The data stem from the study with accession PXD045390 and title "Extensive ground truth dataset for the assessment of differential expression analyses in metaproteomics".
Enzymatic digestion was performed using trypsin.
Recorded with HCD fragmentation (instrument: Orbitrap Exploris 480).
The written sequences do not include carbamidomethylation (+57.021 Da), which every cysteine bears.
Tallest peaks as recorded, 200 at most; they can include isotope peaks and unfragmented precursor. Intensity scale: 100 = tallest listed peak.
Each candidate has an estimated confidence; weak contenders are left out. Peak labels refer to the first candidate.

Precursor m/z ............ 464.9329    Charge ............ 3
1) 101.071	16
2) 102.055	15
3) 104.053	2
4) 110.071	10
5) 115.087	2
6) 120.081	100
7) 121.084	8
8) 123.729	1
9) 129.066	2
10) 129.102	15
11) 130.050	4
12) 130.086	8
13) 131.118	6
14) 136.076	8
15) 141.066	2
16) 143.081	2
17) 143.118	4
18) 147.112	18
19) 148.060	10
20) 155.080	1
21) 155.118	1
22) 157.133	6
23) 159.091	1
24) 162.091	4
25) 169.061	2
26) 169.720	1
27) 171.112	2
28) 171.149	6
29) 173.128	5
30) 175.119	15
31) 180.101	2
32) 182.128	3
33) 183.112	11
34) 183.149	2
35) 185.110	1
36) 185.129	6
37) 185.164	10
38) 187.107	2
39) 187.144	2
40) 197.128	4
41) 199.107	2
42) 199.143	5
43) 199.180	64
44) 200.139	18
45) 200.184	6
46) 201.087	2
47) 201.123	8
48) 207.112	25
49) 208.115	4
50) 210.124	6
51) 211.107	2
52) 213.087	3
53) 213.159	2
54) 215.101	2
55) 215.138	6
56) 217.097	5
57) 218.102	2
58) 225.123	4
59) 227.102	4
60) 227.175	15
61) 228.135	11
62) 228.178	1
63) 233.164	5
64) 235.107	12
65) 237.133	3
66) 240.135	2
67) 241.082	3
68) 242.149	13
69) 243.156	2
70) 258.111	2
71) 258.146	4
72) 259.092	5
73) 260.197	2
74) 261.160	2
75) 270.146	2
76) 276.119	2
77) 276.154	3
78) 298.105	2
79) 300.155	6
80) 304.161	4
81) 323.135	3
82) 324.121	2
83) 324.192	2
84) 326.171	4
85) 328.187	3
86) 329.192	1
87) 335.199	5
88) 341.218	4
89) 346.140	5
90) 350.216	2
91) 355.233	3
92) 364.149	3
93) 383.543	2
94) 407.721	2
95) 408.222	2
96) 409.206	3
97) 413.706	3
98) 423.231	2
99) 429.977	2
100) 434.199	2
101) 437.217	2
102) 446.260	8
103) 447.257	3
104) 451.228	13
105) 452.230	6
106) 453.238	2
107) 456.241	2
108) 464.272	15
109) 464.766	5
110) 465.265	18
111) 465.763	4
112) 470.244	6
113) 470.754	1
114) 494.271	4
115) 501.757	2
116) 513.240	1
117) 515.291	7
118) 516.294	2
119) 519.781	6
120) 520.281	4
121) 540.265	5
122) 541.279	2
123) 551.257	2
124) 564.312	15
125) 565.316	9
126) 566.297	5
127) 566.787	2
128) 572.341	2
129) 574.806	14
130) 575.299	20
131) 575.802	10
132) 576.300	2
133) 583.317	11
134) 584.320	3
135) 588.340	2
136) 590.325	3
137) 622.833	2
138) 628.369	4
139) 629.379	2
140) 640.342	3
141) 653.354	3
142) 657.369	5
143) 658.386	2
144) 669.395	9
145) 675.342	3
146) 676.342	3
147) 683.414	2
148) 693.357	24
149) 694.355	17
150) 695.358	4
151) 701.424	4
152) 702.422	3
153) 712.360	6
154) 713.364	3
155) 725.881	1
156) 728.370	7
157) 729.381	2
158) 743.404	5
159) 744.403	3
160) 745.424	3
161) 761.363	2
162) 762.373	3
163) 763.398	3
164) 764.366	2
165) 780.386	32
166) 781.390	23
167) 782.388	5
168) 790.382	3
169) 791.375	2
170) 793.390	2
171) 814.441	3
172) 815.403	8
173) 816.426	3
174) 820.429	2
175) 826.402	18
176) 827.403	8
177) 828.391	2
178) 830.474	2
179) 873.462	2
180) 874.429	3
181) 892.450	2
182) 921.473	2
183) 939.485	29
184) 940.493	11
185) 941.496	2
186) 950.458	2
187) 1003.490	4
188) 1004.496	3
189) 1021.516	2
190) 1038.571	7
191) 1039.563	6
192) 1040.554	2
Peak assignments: 147.11 y1 +K; 276.15 y2 +E; 446.26 y4 +GL; 583.32 y5 +H; 712.36 y6 +E; 826.40 y7 +N; 413.71 y7++; 939.49 y8 +L; 470.24 y8++; 519.78 y9++ +V; 227.18 b2 +LL; 355.23 b3 +Q; 129.10 y1-H2O; 130.09 y1-NH3; 258.15 y2-H2O; 921.47 y8-H2O; 574.81 y10-H2O++; 575.30 y10-NH3++; 199.18 a2; 300.16 internal-GLE; 341.22 internal-LQV; 456.24 internal-VLNE; 101.07 imm. Q; 102.06 imm. E; 110.07 imm. H; 200.18 a2 isotope; 228.18 b2 isotope; 520.28 y9++ isotope; 575.80 y10-NH3++ isotope; 576.30 y10-NH3++ 2nd isotope; 584.32 y5 isotope; 713.36 y6 isotope; 827.40 y7 isotope; 940.49 y8 isotope; 941.50 y8 2nd isotope
Top hit: LLQVLNEHGLEK - 99%
Modified residues: none
Chemical formula: C62H105N17O19
Error: -0.3 ppm
Matched intensity: 30%
Cleavages seen: 9 of 11
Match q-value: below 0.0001
Observed mass: 1391.777 Da
Probably mixed in: FSEIFER (2+), giving 175.12 y1; 235.11 b2; 304.16 y2; 364.15 b3; 451.23 y3; 564.31 y4; 693.36 y5; 780.39 y6